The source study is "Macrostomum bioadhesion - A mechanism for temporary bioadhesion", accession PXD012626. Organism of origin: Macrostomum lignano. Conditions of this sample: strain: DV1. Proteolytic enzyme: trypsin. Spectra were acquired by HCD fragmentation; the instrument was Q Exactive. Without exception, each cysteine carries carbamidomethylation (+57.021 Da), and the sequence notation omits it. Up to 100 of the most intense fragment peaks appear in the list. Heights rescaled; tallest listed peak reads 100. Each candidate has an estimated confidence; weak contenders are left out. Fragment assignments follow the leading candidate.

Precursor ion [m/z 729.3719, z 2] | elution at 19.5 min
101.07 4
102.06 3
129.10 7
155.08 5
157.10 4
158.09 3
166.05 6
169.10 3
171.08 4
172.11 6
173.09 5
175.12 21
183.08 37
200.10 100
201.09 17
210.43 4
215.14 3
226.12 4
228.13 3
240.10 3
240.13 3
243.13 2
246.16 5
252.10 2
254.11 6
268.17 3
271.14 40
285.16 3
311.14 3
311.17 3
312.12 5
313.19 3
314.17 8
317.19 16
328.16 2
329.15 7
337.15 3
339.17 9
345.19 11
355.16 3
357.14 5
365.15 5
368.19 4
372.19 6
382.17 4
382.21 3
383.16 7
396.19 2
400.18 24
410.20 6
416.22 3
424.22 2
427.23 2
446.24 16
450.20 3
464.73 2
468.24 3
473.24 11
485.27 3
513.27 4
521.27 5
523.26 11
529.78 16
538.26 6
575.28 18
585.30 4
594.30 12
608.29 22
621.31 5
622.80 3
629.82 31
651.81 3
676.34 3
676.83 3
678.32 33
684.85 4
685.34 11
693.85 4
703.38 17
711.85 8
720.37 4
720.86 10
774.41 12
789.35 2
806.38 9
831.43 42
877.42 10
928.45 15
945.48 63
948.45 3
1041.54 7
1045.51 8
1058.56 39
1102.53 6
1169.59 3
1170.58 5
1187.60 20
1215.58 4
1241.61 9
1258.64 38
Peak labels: 175.12 y(1) | 246.16 y(2) | 317.19 y(3) | 446.24 y(4) | 575.28 y(5) | 703.38 y(6) | 774.41 y(7) | 831.43 y(8) | 416.22 y(8) 2+ | 945.48 y(9) | 473.24 y(9) 2+ | 1058.56 y(10) | 529.78 y(10) 2+ | 1187.60 y(11) | 594.30 y(11) 2+ | 1258.64 y(12) | 629.82 y(12) 2+ | 693.85 y(13) 2+ | 200.10 b(2) | 271.14 b(3) | 400.18 b(4) | 513.27 b(5) | 158.09 y(1)-NH3 | 928.45 y(9)-NH3 | 464.73 y(9)-NH3 2+ | 1041.54 y(10)-NH3 | 521.27 y(10)-NH3 2+ | 1169.59 y(11)-H2O | 1170.58 y(11)-NH3 | 585.30 y(11)-H2O 2+ | 1241.61 y(12)-NH3 | 621.31 y(12)-NH3 2+ | 684.85 y(13)-H2O 2+ | 685.34 y(13)-NH3 2+ | 183.08 b(2)-NH3 | 254.11 b(3)-NH3 | 382.17 b(4)-H2O | 383.16 b(4)-NH3 | 172.11 a(2) | 372.19 a(4) | 485.27 a(5) | 720.37 parent-H2O 2+ | 720.86 parent-NH3 2+ | 173.09 int AE-CO | 201.09 int AE | 215.14 int EL-CO | 228.13 int LN | 243.13 int EL | 285.16 int LNG | 311.14 int QAE-H2O | 314.17 int AEL | 329.15 int QAE | 101.07 Q immonium | 102.06 E immonium
Peptide call: AQAELNGAKEEAAR (high)
PTMs: none
Formula: C59H100N20O23
Precursor error: +1.5 ppm
Intensity explained: 75%
Cleavages seen: 13 of 13
Neutral mass: 1456.729 Da
Order not fixed by the main ion series: none